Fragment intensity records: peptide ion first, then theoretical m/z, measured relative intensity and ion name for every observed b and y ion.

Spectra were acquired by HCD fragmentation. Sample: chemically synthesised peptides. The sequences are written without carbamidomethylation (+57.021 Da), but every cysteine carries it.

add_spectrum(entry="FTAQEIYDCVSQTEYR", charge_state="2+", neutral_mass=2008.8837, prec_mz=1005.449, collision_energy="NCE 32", mz_array=[175.119,249.123,320.160,338.182,448.219,467.225,568.273,577.262,690.346,696.331,783.363,882.432,1042.462,1157.489,1320.552,1433.637,1562.679,1690.738,1761.775], intensity_array=[0.08,0.15,0.02,0.17,0.07,0.07,0.11,0.14,0.04,0.09,0.36,0.10,0.42,0.47,1.00,0.42,0.25,0.03,0.03], assignment=["y1","b2","b3","y2","b4","y3","y4","b5","b6","y5","y6","y7","y8","y9","y10","y11","y12","y13","y14"])

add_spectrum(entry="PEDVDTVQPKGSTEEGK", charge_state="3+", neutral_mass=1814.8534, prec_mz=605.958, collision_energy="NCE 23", mz_array=[147.113,204.134,227.103,333.177,342.130,441.198,466.738,530.767,556.225,580.301,630.825,657.273,688.339,707.321,737.873,742.349,756.341,795.386,806.870,835.381,859.908,884.400,932.468], intensity_array=[0.02,0.13,0.27,0.05,0.11,0.10,0.18,0.03,0.12,0.03,0.19,0.05,0.25,0.07,0.16,0.03,0.05,1.00,0.13,0.02,0.45,0.05,0.14], assignment=["y1","y2","b2","y3","b3","b4","y9++","y10++","b5","y11++","y12++","b6","y13++","y7","y14++","b14++","b7","y15++","b15++","b16++","y16++","b8","y9"])

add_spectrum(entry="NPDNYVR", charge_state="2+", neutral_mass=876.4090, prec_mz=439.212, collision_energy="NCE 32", mz_array=[175.119,212.103,274.187,327.130,382.190,437.251,551.294,666.321,763.373], intensity_array=[0.77,0.09,0.43,0.06,0.66,0.28,1.00,0.92,0.17], assignment=["y1","b2","y2","b3","y6++","y3","y4","y5","y6"])

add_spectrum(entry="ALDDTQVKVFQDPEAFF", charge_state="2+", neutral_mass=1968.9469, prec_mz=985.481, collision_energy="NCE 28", mz_array=[166.086,185.128,300.155,313.155,384.192,415.182,516.230,610.287,644.289,680.841,729.367,743.357,793.888,829.407,853.373,871.452,970.520,1000.441,1117.589,1227.604,1245.647,1326.673,1360.674,1454.731,1586.770,1657.807], intensity_array=[0.24,0.28,0.17,1.00,0.08,0.17,0.24,0.60,0.38,0.17,0.06,0.72,0.14,0.10,0.07,0.11,0.72,0.04,0.37,0.25,0.27,0.09,0.91,0.04,0.06,0.11], assignment=["y1","b2","b3","y2","y3","b4","b5","y5","b6","b12++","b13++","b7","b14++","b15++","y7","b8","b9","y8","b10","y10","b11","y11","b12","y12","b14","b15"])

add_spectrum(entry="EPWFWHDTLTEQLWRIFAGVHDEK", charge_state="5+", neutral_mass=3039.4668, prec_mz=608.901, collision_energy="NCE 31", mz_array=[147.113,264.624,276.155,314.158,342.669,378.188,391.182,442.198,490.933,528.241,533.619,576.634,610.316,627.310,648.011,679.354,684.331,720.036,735.896,755.368,765.722,799.926,827.749,864.447,902.437,914.971,971.513,1015.521], intensity_array=[0.13,0.24,0.64,0.06,0.10,0.09,0.24,0.08,0.09,0.49,0.13,0.08,0.22,0.05,0.08,0.94,0.38,0.06,0.91,0.32,0.48,1.00,0.08,0.77,0.15,0.65,0.14,0.07], assignment=["y1","y4++","y2","y5++","y6++","y7++","y3","b6++","y12+++","y4","y13+++","y14+++","y15+++","y5","y16+++","y11++","y6","y18+++","y12++","y7","y19+++","y13++","y20+++","y14++","y8","y15++","y16++","y9"])

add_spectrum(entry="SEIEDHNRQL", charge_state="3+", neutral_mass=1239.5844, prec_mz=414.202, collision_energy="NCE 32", mz_array=[132.102,217.082,260.160,334.185,391.699,416.262,456.220,512.762,530.305,577.283,667.363,782.390,911.433], intensity_array=[0.11,0.58,0.04,0.66,0.48,0.24,0.64,0.47,1.00,0.06,0.91,0.79,0.71], assignment=["y1","b2","y2","y5++","y6++","y3","y7++","y8++","y4","y9++","y5","y6","y7"])